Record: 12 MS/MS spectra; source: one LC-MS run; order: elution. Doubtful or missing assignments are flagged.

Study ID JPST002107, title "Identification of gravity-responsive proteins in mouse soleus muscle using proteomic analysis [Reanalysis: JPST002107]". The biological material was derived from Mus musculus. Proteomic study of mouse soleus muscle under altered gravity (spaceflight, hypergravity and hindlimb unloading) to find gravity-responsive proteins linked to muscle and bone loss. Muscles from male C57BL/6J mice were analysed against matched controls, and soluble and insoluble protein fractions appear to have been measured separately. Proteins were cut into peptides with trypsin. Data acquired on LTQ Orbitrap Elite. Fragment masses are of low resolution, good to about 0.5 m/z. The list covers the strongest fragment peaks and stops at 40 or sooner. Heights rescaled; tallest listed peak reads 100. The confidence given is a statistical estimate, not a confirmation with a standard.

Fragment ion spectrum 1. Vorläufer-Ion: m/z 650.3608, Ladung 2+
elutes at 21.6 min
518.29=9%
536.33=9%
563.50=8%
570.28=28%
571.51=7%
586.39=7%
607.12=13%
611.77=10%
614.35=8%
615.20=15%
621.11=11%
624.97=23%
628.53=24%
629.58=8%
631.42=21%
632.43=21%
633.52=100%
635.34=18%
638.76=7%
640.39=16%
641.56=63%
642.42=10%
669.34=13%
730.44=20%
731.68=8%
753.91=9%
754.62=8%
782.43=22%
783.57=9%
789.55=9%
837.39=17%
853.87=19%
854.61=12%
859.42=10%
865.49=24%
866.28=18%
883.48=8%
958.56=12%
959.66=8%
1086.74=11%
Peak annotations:
518.29 → y4
631.42 → y5 +L
730.44 → y6 +V
859.42 → y7 +E
958.56 → y8 +V
570.28 → b4
669.34 → b5 +V
782.43 → b6 +L
883.48 → b7 +T
563.50 → b9²⁺ +NQ
614.35 → y5-NH3
865.49 → b7-H2O
641.56 → p-H2O²⁺
783.57 → b6 isotope
959.66 → y8 isotope
Leading candidate: (+57.02)-RQVEVLTNQR
Est. probability: 0.85
Calculated monoisotopic mass: 1298.7055 Da; Error: +1.2 ppm; Bond coverage: 7 of 9; Organism: Mus musculus

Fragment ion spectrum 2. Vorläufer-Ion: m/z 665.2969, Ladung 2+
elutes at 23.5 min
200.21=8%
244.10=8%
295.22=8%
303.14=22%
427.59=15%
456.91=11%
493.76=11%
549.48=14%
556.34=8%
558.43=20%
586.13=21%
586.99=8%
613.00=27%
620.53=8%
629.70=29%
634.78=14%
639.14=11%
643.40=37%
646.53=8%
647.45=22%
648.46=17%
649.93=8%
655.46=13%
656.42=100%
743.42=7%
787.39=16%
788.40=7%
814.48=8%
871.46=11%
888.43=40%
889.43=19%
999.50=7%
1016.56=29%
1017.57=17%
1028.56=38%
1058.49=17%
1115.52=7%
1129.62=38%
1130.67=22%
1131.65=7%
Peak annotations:
743.42 → y5
871.46 → y6 +Q
493.76 → y7²⁺ +D
1115.52 → y8 +E
558.43 → y8²⁺
295.22 → y2-NH3
656.42 → p-H2O²⁺
Leading candidate: TLEDQM(+57.02)NEHR
Est. probability: 0.50
Also possible: TLEDQMNE(+57.02)HR, probability 0.15; TLEDQMNEH(+57.02)R, probability 0.10
These differ only in where the modification sits.

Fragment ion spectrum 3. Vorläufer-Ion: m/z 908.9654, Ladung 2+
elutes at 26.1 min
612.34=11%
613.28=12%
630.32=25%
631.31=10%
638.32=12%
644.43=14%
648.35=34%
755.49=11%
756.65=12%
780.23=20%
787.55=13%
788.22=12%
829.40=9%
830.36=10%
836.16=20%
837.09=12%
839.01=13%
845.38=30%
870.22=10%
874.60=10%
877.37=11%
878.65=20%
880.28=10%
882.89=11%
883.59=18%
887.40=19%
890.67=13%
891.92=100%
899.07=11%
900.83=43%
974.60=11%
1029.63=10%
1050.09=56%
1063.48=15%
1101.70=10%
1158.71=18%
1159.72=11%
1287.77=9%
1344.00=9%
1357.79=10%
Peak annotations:
644.43 → y5
1029.63 → y8 +EQQ
1158.71 → y9 +E
1287.77 → y10 +E
788.22 → b6
1357.79 → b11
836.16 → b13²⁺ +QK(+57.02)
755.49 → y6-NH3
883.59 → y7-NH3
1159.72 → y9 isotope
Leading candidate: C(+57.02)KQLEEEQQALQK(+57.02)K
Est. probability: 0.35

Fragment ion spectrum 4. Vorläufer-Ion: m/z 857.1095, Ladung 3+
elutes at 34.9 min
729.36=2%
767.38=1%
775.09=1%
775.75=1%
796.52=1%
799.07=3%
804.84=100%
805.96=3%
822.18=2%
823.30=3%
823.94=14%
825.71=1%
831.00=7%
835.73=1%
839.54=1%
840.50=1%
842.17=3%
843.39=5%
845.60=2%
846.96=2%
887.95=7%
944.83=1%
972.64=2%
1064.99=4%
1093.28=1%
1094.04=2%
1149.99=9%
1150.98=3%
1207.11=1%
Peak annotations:
823.94 → y17²⁺
972.64 → y21²⁺
804.84 → y26³⁺
1149.99 → y25²⁺ or b26²⁺
Leading candidate: TGP(+15.99)P(+15.99)GPSGIAGPP(+15.99)GPP(+15.99)GAAGKEGIRGPR
Est. probability: 0.25

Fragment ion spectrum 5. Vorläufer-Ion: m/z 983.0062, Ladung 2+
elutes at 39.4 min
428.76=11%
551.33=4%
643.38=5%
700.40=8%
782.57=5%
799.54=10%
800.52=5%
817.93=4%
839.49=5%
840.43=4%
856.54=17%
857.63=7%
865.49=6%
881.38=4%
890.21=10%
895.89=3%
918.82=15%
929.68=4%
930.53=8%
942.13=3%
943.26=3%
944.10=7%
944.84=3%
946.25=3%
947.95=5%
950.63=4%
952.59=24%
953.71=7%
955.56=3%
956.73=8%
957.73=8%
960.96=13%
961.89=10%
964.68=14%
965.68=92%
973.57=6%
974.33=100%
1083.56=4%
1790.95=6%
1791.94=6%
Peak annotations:
700.40 → y5
856.54 → y6 +R
918.82 → y14²⁺
865.49 → b7
1790.95 → b14
1083.56 → y8-NH3
974.33 → p-H2O²⁺
857.63 → y6 isotope
1791.94 → b14 isotope
Leading candidate: ELTYQTEEDRK(+57.02)NILR
Est. probability: 0.30
Also possible: ELTYQTEEDRK(+57.02)NLLR, probability 0.30; ELTYQTEED(+57.02)RKNILR, probability 0.05

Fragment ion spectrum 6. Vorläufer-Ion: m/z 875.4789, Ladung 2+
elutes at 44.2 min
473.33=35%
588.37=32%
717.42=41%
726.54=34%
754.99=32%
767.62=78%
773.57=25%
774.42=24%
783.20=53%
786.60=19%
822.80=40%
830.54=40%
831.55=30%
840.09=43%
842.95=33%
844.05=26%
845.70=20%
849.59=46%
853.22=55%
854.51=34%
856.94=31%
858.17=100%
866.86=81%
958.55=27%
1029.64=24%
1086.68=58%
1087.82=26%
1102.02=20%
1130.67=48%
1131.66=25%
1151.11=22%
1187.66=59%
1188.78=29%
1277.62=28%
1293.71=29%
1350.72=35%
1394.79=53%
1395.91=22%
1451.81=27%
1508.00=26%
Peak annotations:
473.33 → y3 +LK(+57.02)R
588.37 → y4 +D
717.42 → y5 +E
830.54 → y6 +L
958.55 → y7 +Q
1086.68 → y8 +Q
1187.66 → y9 +T
1350.72 → y10 +Y
1451.81 → y11 +T
726.54 → y11²⁺
783.20 → y12²⁺ +L
1277.62 → b11
866.86 → p-H2O²⁺
1087.82 → y8 isotope
1188.78 → y9 isotope
Leading candidate: GKLTYTQQLEDLK(+57.02)R
Est. probability: 0.70

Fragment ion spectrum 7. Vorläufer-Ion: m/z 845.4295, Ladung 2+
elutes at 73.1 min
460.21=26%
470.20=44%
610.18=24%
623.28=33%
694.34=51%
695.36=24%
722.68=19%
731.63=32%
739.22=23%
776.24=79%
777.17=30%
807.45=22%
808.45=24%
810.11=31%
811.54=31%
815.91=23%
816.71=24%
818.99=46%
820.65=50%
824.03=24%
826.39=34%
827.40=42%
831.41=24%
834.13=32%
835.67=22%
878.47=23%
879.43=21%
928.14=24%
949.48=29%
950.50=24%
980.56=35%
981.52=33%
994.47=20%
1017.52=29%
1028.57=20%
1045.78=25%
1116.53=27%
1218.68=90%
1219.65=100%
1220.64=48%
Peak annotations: no ion series assigned
Leading candidate: no reliable match

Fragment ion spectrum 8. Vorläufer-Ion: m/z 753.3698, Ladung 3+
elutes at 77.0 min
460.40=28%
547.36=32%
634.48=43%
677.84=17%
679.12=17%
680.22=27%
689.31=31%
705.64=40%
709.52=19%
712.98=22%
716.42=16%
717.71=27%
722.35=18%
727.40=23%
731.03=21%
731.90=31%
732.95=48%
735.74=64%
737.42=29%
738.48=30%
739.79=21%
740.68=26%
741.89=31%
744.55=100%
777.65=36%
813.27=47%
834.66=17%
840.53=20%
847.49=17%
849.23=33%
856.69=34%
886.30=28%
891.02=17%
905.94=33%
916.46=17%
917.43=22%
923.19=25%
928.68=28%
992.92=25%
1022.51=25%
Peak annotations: no ion series assigned
Leading candidate: unidentified

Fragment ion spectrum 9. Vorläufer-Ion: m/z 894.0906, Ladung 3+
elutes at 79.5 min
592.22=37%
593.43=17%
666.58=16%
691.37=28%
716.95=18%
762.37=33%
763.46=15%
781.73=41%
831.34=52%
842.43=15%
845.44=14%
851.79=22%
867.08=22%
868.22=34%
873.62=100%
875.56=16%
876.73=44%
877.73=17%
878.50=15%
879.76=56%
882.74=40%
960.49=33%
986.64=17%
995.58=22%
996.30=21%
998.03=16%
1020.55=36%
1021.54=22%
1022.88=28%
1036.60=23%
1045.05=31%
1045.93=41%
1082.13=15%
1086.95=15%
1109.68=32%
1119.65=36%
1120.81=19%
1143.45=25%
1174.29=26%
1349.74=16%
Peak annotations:
592.22 → y4
691.37 → y5 +V
1020.55 → y8 +EEA
1119.65 → y9 +V
1349.74 → y11 +TE
875.56 → b7
666.58 → b11²⁺
716.95 → b12²⁺ +T
781.73 → b13²⁺ +E
831.34 → b14²⁺ +V
995.58 → b17²⁺ +EEA
1045.05 → b18²⁺ +V
986.64 → b17-H2O²⁺
762.37 → y6 or b6
1021.54 → y8 isotope
1120.81 → y9 isotope
Leading candidate: (+57.02)-KKM(+15.99)DADLSQLQTEVEEAVQEC(+57.02)R
Est. probability: 0.15
Also possible: KK(+57.02)M(+15.99)DADLSQLQTEVEEAVQEC(+57.02)R, probability 0.05; K(+57.02)KM(+15.99)DADLSQLQTEVEEAVQEC(+57.02)R, probability 0.05; KKM(+15.99)DAD(+57.02)LSQLQTEVEEAVQEC(+57.02)R, probability 0.05
These differ only in where the modification sits.

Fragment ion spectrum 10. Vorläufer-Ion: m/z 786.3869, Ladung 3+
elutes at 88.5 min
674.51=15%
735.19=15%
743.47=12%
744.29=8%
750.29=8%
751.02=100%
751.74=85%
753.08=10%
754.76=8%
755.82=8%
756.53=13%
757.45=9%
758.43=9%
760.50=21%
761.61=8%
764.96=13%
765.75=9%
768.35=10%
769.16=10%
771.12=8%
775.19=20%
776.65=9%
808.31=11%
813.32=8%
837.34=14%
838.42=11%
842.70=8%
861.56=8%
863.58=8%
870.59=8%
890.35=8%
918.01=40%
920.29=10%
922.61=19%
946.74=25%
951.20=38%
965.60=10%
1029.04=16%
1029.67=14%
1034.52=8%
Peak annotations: no ion series assigned
Leading candidate: unidentified

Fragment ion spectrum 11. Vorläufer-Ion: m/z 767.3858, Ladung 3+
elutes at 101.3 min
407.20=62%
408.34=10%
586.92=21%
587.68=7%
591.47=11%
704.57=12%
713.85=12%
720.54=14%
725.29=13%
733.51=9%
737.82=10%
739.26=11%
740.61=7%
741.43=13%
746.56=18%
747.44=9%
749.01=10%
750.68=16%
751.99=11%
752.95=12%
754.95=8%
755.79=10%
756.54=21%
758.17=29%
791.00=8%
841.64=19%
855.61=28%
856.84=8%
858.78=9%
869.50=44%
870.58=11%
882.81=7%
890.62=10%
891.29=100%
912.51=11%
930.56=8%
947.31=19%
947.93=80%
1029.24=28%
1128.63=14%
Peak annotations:
407.20 → y3 +YPK
591.47 → y5 +AL
720.54 → y6 +E
586.92 → y10²⁺
756.54 → b6
869.50 → b7 +I
1128.63 → b10 +GSD
791.00 → b14²⁺
855.61 → b15²⁺ +E
891.29 → b16²⁺ +A
947.93 → b17²⁺ +L
1029.24 → b18²⁺ +Y
882.81 → b16-NH3²⁺
408.34 → y3 isotope
870.58 → b7 isotope
Leading candidate: (+57.02)-SPWEQAIGSDPELLEALYPK
Est. probability: 0.30
Also possible: SPWE(+57.02)QAIGSDPELLEALYPK, probability 0.10
These differ only in where the modification sits.

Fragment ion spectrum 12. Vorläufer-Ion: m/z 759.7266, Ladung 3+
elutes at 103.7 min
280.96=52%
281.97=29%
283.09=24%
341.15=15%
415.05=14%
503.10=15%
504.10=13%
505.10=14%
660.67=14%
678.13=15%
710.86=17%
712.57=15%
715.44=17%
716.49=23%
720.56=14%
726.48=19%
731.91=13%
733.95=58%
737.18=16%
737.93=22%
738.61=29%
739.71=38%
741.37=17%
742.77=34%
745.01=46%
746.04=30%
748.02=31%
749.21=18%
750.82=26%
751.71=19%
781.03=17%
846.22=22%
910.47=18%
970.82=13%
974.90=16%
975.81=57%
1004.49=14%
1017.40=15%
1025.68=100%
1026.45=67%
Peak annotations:
505.10 → y4
716.49 → y12²⁺
910.47 → y16²⁺
974.90 → y17²⁺ +E
1025.68 → y18²⁺ +T
745.01 → b14²⁺ or y13²⁺
846.22 → y15²⁺ or b8
Leading candidate: NLTEEMAGLDETIAK(+43.01)LTKEK
Est. probability: 0.20
Also possible: NLTEEMAGLDETIAKLTK(+43.01)EK, probability 0.15
These differ only in where the modification sits.